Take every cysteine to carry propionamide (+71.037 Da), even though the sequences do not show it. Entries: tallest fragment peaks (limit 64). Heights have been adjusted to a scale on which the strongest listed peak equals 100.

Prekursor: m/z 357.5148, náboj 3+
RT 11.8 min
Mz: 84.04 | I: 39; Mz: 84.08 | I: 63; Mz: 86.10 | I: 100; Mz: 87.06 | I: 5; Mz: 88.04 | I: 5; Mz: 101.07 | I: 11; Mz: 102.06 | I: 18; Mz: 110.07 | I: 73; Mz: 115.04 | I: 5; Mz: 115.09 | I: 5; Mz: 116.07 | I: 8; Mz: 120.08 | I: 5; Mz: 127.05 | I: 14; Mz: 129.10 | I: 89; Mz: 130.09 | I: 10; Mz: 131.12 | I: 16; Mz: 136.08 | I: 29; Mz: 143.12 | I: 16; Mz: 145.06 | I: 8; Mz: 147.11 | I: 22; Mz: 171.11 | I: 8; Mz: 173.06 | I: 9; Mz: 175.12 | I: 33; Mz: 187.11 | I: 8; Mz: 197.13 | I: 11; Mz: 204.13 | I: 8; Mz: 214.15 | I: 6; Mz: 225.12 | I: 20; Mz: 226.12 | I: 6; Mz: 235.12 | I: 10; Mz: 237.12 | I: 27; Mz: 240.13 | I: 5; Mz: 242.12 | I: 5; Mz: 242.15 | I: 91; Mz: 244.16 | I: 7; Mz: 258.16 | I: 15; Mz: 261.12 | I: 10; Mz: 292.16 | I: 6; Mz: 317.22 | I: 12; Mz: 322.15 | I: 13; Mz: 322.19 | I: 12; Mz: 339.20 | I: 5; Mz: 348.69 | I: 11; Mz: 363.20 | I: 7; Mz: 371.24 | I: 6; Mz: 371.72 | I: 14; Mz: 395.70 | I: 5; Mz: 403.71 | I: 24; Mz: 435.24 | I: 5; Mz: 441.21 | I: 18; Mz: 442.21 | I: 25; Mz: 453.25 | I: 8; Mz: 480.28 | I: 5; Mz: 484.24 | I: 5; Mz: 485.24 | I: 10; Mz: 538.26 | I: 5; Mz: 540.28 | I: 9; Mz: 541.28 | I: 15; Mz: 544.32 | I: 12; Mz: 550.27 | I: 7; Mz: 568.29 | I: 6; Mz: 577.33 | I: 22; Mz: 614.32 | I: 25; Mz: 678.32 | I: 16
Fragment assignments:
86.10  Imm-L/I
84.08  Imm-K-NH3
84.04  Imm-E-H2O
175.12  y1
136.08  Imm-Y
237.12  a2
614.32  y5-CH4SO
403.71  y6 2+
102.06  Imm-E
678.32  y5
258.16  y2-CH4SO
485.24  y7 2+
453.25  y7-CH4SO 2+
371.24  y3-CH4SO
87.06  Imm-N
435.24  y3
Assignment: TYKENIM(ox)R (high, 99%)
Modified residues: oxidation on M7 | Chemical formula: C45H75N13O15S | Monoisotopic mass: 1069.5226 Da | Error: -0.1 ppm | Intensity explained: 37% | Bond coverage: 5 of 7

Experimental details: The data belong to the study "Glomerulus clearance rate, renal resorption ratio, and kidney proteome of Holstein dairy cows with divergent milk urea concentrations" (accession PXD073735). Taxonomy: Bos taurus. Proteins were subjected to digestion with trypsin. Mass spectrometer: Q Exactive HF.